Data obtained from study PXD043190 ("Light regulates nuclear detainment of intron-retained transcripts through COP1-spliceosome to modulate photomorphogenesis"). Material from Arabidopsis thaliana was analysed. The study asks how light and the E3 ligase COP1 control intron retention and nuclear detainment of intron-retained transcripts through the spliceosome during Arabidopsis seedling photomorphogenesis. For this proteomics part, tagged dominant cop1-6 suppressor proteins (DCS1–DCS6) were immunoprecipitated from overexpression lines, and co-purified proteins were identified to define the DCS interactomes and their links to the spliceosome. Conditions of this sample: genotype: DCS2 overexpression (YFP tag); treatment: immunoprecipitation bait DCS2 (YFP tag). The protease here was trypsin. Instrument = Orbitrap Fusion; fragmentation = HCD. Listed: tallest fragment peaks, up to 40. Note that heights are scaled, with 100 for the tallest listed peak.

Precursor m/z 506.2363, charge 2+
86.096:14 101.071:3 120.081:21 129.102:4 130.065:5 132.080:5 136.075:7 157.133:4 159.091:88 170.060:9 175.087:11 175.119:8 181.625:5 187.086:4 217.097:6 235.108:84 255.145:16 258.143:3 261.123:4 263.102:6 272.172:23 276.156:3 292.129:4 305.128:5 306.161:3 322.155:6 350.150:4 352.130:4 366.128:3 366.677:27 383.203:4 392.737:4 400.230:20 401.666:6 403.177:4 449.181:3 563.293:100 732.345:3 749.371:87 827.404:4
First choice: DFWYQPR - 99%
PTMs: none | Calculated mass: 1010.4610 Da | Matched intensity: 82% | Bond coverage: 5 of 6 | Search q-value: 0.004 | Observed mass: 1010.458 Da | Termini: one end was not made by the enzyme | Order not shown by the fragments: D1-F2
Fragment matches:
ion	m/z
immonium Q	101.071
immonium F	120.081
immonium Y	136.075
immonium W	159.091
y1	175.119
a2	235.108
y2-NH3	255.145
b2	263.102
y2	272.172
internal-YQ	292.129
internal-WY-CO	322.155
internal-WY	350.150
y5-NH3^2	366.677
y3-NH3	383.203
y3	400.230
b3	449.181
y4	563.293
y5-NH3	732.345
y5	749.371